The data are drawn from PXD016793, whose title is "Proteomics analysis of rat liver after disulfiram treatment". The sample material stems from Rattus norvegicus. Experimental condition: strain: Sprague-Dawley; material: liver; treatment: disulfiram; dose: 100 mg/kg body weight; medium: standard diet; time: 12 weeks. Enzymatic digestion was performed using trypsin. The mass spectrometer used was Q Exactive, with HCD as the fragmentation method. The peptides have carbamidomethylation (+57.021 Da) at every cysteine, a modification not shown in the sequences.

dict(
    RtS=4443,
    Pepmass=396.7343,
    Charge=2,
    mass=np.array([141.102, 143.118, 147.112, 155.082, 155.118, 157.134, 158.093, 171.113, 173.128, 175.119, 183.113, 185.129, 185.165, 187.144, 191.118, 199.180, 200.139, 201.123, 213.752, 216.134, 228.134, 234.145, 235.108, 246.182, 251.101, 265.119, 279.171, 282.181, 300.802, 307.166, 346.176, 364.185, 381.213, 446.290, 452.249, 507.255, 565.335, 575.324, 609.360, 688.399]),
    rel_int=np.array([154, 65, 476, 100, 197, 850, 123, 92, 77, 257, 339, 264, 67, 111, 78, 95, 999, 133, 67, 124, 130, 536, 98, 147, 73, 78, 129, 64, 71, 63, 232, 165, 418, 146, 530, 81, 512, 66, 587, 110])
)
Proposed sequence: NLIAFSK (confident, 99%)
PTMs: none; Chemical formula: C37H61N9O10; Calculated monoisotopic mass: 791.4541 Da; Mass error: -0.1 ppm; Organism: Rattus norvegicus; Measured neutral mass: 791.454 Da; Residues whose order the peaks leave open: N1-L2
Explained peaks: 200.139 is a_2, 157.134 is internal IA-CO, 234.145 is y_2, 452.249 is y_4, 565.335 is y_5, 147.112 is y_1, 381.213 is y_3, 185.129 is internal IA, 364.185 is y_3-NH3, 228.134 is b_2, 216.134 is y_2-H2O, 235.108 is internal FS